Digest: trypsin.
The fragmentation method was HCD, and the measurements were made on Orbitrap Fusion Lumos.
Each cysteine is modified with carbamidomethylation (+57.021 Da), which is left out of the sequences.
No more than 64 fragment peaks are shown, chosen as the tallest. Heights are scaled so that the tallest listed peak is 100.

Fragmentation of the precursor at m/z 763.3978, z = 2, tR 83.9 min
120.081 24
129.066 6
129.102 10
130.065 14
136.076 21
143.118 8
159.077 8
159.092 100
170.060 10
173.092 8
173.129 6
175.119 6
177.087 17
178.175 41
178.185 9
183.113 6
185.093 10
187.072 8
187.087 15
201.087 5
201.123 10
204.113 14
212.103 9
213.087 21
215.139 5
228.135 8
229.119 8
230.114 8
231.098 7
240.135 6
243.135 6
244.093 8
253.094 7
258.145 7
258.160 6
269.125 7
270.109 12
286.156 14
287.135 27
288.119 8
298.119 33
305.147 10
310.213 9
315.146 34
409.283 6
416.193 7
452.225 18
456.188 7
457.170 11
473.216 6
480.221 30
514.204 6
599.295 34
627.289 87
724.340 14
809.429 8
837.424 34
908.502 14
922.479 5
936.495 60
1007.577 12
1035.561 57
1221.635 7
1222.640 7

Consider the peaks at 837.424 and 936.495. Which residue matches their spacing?
That is a gap of 99.071, so it matches valine (V) (residue mass 99.068).

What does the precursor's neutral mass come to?
With 1.00728 as the proton mass, (m/z − 1.00728) × 2 = 1524.781 Da.

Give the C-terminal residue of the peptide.
Glycine, G.

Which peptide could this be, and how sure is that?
{"LNDHFPLVVWQTG": "confident, 99%"}

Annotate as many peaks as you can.
177.09 -> y2, 305.15 -> y3, 228.14 -> b2, 480.22 -> b4, 627.29 -> b5, 724.34 -> b6, 837.42 -> b7, 936.50 -> b8, 1035.56 -> b9, 1221.64 -> b10, 159.08 -> y2-H2O, 287.14 -> y3-H2O, 288.12 -> y3-NH3, 473.22 -> y4-H2O, 452.23 -> a4, 599.30 -> a5, 809.43 -> a7, 908.50 -> a8, 212.10 -> int QT-H2O, 230.11 -> int QT, 253.09 -> int DH, 258.16 -> int VW-CO, 286.16 -> int VW, 310.21 -> int PLV, 315.15 -> int WQ, 409.28 -> int PLVV, 416.19 -> int WQT, 514.20 -> int NDHF, 120.08 -> imm F, 159.09 -> imm W, 1222.64 -> b10 iso1

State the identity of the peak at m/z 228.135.
m/z 228.135 is b2: the first 2 residues (LN), charge 1+.

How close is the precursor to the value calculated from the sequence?
+5.6 ppm, based on a calculated m/z of 763.3935.

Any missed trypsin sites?
None present.

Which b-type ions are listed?
b2, b4, b5, b6, b7, b8, b9 and b10.